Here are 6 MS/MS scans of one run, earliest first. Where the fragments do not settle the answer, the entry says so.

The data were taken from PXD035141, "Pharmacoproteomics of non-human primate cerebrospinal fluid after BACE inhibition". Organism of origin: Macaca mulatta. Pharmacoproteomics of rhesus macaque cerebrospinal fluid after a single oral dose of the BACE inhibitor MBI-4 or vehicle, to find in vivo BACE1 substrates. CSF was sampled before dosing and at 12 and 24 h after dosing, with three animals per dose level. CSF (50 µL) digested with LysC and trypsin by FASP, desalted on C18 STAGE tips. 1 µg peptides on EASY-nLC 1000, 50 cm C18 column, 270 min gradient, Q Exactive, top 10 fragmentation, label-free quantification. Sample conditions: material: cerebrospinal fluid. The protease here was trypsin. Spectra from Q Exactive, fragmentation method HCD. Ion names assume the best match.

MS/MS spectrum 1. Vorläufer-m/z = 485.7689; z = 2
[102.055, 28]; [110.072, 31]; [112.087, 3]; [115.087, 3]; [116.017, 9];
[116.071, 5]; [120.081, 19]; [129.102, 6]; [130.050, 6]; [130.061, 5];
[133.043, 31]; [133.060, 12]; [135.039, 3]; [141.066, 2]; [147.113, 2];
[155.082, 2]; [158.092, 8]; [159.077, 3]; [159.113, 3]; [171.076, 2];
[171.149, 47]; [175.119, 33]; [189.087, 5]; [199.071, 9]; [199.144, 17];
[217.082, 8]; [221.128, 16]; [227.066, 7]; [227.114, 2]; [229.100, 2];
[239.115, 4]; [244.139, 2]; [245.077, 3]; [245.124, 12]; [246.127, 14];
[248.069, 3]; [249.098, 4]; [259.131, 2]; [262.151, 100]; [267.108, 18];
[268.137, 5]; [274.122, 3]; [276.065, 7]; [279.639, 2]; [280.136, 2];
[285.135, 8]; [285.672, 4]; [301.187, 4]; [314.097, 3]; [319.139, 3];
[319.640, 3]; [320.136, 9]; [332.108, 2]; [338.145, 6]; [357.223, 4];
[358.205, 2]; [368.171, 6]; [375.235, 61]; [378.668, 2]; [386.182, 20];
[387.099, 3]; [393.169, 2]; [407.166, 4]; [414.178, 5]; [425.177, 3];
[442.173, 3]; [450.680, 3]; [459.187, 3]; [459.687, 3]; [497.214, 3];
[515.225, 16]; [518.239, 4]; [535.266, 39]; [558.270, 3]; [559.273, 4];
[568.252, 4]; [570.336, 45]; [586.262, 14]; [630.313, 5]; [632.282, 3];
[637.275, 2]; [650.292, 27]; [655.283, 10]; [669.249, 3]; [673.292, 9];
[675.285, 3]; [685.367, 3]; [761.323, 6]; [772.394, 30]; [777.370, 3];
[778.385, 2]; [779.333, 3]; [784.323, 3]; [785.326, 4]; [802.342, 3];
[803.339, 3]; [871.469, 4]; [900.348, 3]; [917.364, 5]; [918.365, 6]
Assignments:
  175.12 y1
  570.34 y5
  285.67 y5(2+)
  685.37 y6
  772.39 y7
  871.47 y8
  199.14 b2
  158.09 y1-NH3
  171.15 a2
  112.09 imm. R-NH3
Proposed peptide: VVSDPQGIR
Estimated confidence: 0.65
Not ruled out: something else, 0.35
Another precursor seems to contribute: TFHEASEDC[+57.0215]ISR, 3+, precursor 484.55. Ions: y2 262.15, y3 375.24, b3 386.18, b4 515.23, y4 535.27, b5 586.26, y5 650.29, b6 673.29, y6 779.33, b7 802.34, b8 917.36

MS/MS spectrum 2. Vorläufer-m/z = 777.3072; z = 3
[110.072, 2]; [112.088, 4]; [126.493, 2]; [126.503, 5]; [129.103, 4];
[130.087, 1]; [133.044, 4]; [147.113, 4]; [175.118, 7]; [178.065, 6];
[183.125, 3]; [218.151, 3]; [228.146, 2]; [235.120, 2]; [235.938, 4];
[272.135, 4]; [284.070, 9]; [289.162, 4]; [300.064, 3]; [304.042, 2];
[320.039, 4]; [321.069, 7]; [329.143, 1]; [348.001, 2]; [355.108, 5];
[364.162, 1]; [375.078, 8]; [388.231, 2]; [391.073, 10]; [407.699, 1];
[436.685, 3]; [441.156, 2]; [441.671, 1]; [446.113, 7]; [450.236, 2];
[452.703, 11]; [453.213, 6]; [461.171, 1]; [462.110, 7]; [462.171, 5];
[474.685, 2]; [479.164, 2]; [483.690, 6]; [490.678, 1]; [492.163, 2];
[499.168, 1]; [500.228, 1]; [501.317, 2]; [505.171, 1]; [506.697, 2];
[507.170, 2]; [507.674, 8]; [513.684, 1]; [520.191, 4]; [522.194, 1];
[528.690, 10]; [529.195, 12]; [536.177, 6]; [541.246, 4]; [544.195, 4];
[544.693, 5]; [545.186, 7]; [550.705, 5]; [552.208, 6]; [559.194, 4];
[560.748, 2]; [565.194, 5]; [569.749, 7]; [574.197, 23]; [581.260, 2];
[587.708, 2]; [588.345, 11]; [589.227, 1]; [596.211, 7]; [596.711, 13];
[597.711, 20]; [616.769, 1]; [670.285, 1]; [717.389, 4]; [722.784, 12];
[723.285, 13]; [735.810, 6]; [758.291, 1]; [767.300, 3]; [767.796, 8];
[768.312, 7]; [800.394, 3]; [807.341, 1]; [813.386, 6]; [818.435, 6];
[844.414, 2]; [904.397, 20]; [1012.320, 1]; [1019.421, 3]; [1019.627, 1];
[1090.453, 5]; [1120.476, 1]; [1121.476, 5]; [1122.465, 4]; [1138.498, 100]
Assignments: nothing assigned
Proposed peptide: unknown

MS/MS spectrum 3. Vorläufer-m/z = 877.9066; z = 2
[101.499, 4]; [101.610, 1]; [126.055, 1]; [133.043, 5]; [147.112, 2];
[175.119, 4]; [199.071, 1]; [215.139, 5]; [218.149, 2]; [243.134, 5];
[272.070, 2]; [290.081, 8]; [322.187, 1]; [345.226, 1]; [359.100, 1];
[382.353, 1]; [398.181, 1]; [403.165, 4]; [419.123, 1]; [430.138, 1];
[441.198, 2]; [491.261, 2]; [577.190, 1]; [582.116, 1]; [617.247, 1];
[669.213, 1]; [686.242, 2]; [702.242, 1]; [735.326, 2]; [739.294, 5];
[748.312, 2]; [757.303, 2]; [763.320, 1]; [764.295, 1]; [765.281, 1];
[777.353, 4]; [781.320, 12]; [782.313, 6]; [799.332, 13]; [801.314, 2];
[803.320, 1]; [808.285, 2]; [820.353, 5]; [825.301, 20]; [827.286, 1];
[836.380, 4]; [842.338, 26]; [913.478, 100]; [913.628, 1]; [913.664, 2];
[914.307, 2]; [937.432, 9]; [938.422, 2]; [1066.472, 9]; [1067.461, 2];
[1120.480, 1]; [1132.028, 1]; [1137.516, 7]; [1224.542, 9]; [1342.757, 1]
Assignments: nothing assigned
Proposed peptide: unidentified
Seems to contain ions of: IEC[+57.0215]ESAETTEDC[+57.0215]IAK, 2+, precursor 878.37. Ions: y1 147.11, y2 218.15, b2 243.13, b3 403.17, y4 491.26, y7 836.38, y8 937.43, y9 1066.47, y10 1137.52, y11 1224.54

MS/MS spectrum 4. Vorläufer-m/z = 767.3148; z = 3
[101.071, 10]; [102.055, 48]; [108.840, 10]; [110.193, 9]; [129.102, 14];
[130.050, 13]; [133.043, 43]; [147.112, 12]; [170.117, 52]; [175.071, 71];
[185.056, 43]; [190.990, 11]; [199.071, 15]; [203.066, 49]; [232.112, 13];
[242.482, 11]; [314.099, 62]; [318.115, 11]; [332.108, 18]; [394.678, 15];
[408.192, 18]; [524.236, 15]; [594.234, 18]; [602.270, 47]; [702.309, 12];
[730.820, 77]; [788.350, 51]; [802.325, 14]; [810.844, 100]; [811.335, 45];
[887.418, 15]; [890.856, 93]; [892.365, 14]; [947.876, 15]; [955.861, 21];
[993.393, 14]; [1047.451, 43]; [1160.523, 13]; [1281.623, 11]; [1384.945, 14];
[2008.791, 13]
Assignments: nothing assigned
Proposed peptide: no confident match

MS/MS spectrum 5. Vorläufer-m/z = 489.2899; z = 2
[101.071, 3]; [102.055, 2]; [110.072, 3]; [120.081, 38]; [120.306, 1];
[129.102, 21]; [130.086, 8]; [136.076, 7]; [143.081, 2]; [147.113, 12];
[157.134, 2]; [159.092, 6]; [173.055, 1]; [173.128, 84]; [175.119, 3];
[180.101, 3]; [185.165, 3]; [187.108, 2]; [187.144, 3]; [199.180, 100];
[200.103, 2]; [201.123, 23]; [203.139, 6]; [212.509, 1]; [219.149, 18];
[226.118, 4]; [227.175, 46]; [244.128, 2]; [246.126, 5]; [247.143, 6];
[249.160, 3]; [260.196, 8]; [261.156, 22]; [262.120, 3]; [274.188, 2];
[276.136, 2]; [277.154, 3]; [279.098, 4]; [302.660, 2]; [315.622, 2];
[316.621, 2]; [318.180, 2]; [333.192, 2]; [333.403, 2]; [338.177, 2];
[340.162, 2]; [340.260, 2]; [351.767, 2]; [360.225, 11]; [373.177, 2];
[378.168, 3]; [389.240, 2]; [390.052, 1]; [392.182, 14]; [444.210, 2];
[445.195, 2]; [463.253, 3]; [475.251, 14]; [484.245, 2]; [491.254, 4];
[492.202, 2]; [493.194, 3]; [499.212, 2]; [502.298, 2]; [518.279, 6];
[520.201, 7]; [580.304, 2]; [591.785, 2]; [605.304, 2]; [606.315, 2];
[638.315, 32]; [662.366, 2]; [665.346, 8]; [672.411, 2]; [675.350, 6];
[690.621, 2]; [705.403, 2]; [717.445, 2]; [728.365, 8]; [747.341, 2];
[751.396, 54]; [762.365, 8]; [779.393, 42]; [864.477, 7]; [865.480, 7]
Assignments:
  147.11 y1
  261.16 y2
  360.23 y3
  475.25 y4
  638.32 y5
  751.40 y6
  864.48 y7
  227.18 b2
  340.26 b3
  129.10 y1-H2O
  130.09 y1-NH3
  244.13 y2-NH3
  199.18 a2
  249.16 internal IY-CO
  277.15 internal IY
  279.10 internal YD
  378.17 internal YDV
  392.18 internal IYD
  136.08 imm. Y
Proposed peptide: LLIYDVNK
Estimated confidence: 0.90
Not ruled out: n/a

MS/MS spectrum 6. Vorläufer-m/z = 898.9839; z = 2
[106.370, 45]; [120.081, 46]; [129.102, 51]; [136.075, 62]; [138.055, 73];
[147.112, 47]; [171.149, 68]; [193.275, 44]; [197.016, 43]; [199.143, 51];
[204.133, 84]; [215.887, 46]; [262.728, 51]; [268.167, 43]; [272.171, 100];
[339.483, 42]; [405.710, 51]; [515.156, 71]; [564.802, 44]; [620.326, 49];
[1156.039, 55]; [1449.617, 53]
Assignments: nothing assigned
Proposed peptide: unassigned